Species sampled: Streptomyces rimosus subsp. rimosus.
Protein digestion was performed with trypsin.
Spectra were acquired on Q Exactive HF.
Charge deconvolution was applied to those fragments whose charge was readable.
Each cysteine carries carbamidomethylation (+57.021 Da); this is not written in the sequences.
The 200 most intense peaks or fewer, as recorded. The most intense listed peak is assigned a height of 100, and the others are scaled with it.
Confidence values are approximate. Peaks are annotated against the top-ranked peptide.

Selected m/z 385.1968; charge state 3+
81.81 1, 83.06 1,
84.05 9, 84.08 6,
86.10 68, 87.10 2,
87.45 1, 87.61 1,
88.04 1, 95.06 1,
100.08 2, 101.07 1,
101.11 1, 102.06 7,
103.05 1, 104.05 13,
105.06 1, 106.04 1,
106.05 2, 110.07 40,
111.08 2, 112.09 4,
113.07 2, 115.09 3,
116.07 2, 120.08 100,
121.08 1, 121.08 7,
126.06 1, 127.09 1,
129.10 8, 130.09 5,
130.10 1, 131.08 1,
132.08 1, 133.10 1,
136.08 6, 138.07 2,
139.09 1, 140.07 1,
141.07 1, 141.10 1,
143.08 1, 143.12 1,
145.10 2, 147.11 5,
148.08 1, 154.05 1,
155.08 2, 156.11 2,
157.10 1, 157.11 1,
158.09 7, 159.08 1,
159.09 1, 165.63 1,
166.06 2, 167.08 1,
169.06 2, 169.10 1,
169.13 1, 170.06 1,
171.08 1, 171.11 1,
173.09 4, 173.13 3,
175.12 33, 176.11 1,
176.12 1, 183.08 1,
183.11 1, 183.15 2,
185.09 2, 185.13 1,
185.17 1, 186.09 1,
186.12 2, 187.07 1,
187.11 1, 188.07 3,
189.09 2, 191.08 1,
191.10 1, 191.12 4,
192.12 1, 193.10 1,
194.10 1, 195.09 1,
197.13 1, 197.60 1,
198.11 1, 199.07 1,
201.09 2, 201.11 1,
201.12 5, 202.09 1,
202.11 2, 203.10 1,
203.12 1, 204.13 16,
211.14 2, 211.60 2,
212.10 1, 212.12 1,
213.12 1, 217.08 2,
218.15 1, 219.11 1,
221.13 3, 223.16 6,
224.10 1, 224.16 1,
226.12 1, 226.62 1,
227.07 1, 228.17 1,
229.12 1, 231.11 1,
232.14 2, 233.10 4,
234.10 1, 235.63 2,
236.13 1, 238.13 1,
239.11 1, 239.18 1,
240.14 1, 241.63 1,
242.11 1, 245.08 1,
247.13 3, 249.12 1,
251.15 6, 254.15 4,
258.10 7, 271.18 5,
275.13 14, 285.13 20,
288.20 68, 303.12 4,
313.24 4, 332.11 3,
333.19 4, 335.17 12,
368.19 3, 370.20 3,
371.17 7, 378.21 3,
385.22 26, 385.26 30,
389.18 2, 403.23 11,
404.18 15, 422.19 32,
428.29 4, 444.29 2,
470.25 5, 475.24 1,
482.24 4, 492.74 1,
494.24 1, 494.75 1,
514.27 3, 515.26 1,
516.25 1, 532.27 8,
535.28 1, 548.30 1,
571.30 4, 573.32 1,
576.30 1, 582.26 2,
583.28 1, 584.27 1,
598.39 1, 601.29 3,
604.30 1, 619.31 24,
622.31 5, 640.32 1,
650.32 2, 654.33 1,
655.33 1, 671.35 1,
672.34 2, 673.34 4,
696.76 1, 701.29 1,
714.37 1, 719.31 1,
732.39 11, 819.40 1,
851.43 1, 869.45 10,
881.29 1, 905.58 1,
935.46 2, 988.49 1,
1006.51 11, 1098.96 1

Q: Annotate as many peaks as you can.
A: 175.12 -> y1, 288.20 -> y2, 403.23 -> y3, 532.27 -> y4, 619.31 -> y5, 732.39 -> y6, 869.45 -> y7, 1006.51 -> y8, 285.13 -> b2, 422.19 -> b3, 211.60 -> b3++, 535.28 -> b4, 622.31 -> b5, 157.11 -> y1-H2O, 158.09 -> y1-NH3, 271.18 -> y2-NH3, 514.27 -> y4-H2O, 601.29 -> y5-H2O, 714.37 -> y6-H2O, 851.43 -> y7-H2O, 988.49 -> y8-H2O, 494.75 -> y8-H2O++, 404.18 -> b3-H2O, 604.30 -> b5-H2O, 173.13 -> int(IS-CO), 183.11 -> int(IS-H2O), 189.09 -> int(SE-CO), 199.07 -> int(SE-H2O), 201.12 -> int(IS), 217.08 -> int(SE), 223.16 -> int(HI-CO), 227.07 -> int(ED-H2O), 229.12 -> int(DL), 245.08 -> int(ED), 247.13 -> int(HH-CO), 251.15 -> int(HI), 275.13 -> int(HH), 332.11 -> int(SED), 475.24 -> int(HHIS), 84.05 -> immonium E-H2O, 86.10 -> immonium L/I, 88.04 -> immonium D, 102.06 -> immonium E, 110.07 -> immonium H, 112.09 -> immonium R-NH3, 120.08 -> immonium F, 87.10 -> immonium L/I 13C, 111.08 -> immonium H 13C, 121.08 -> immonium F 13C, 176.12 -> y1 13C, 212.10 -> b3++ 13C, 224.16 -> int(HI-CO) 13C

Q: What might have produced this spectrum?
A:
  FHHISEDLR	confident, 99%

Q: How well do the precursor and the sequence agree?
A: The m/z calculates to 385.1965, so the error is +0.8 ppm.

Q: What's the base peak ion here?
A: Identity of m/z 120.08: immonium F - the immonium ion of phenylalanine.